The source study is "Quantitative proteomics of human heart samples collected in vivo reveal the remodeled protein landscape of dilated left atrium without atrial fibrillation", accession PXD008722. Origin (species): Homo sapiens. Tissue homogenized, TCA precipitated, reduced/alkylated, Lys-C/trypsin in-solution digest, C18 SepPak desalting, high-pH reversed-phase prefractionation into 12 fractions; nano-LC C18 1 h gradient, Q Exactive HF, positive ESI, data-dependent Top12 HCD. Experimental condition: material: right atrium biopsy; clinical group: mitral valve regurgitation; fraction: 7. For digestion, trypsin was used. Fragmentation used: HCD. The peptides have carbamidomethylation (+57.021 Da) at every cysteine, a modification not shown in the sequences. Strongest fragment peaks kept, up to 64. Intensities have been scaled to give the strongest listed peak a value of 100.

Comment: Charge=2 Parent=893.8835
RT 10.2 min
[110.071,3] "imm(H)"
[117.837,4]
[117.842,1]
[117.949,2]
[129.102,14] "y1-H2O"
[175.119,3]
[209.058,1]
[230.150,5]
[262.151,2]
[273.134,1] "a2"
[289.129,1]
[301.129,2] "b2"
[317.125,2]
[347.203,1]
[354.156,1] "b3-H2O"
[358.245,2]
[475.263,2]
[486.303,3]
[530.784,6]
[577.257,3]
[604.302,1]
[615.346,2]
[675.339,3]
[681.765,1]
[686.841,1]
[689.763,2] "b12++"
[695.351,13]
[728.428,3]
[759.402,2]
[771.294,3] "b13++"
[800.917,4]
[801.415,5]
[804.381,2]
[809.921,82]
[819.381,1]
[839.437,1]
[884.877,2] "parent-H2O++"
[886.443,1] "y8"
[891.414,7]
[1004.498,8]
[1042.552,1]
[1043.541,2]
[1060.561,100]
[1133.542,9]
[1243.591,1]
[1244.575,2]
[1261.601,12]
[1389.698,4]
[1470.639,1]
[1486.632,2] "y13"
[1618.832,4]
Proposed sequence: HYAH(ox)TDCPGHADYVK (prob. 0.20); or HYAHTDCP(ox)GHADYVK (prob. 0.15); or other (prob. 0.65)
The peaks do not settle the modification site.
Observed mass: 1785.752 Da